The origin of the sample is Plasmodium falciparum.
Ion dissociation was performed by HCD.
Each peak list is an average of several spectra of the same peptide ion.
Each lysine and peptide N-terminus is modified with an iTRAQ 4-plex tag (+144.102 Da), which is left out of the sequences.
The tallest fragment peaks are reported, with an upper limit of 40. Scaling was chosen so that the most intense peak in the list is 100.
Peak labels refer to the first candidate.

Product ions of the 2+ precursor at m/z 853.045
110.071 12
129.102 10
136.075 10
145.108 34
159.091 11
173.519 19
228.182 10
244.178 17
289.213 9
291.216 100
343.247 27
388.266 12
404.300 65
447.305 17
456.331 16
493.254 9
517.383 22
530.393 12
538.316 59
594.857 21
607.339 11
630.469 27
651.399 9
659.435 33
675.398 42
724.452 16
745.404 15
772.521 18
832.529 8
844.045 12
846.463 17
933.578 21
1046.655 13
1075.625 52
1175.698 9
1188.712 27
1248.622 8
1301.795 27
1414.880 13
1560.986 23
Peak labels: 291.216 y1, 404.300 y2, 517.383 y3, 630.469 y4, 832.529 y6, 933.578 y7, 1046.655 y8, 1175.698 y9, 724.452 y10++, 530.393 b2, 659.435 b3, 772.521 b4, 1075.625 b7, 538.316 b7++, 1188.712 b8, 594.857 b8++, 1301.795 b9, 651.399 b9++, 1414.880 b10, 844.045 p-H2O++, 145.108 intact tag
Sequence: LKEITSDLLIK, 0.99
Mods: only the fixed ones
Molecular formula: C70[13C]9H141N16[15N]3O21
Explained intensity: 67%
From protein: Cytoadherence-linked asexual protein 3.1 (CLAG3.1, O77310)
Residues: 1257-1267
Organism: Plasmodium falciparum
Residues the ladder does not order: S6-D7